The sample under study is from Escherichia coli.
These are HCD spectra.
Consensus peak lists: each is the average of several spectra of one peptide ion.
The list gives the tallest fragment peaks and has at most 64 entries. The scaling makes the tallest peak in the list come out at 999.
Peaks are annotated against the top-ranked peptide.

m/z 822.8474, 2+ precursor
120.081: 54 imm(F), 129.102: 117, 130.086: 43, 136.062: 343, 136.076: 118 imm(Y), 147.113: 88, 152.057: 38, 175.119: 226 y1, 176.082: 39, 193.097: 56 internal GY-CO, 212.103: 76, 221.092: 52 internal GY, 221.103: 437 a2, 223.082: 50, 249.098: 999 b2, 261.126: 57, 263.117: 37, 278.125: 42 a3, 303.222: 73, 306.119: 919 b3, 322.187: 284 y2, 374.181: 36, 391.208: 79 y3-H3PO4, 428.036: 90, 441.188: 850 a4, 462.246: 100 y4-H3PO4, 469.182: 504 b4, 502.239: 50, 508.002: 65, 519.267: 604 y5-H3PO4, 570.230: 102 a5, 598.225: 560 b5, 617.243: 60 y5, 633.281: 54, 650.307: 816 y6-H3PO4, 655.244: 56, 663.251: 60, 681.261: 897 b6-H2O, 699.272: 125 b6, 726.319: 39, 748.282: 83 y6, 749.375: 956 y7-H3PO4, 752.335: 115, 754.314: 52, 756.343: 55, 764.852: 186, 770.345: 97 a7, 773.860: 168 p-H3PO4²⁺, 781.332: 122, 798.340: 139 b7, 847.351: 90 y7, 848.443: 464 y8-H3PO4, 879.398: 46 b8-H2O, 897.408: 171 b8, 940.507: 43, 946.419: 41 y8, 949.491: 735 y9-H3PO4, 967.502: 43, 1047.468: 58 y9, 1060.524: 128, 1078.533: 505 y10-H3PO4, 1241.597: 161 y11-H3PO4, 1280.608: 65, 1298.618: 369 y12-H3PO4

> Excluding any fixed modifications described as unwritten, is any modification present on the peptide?
Yes, specifically cyclisation to pyroglutamate on E1 and phosphorylation on S12.

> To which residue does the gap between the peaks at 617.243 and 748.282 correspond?
The peaks are 131.039 apart, matching methionine (M) with residue mass 131.040.

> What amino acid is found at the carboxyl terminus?
Arginine, written R.

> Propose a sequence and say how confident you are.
{"E[-18.0106]HGYETVVMGAS[+79.9663]FR": "near certain"}

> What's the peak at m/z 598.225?
The peak at m/z 598.225 comes from b5, that is, the first 5 residues (EHGYE), charge 1+.

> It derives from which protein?
Transaldolase B (talB, P0A870), residues 215 to 228.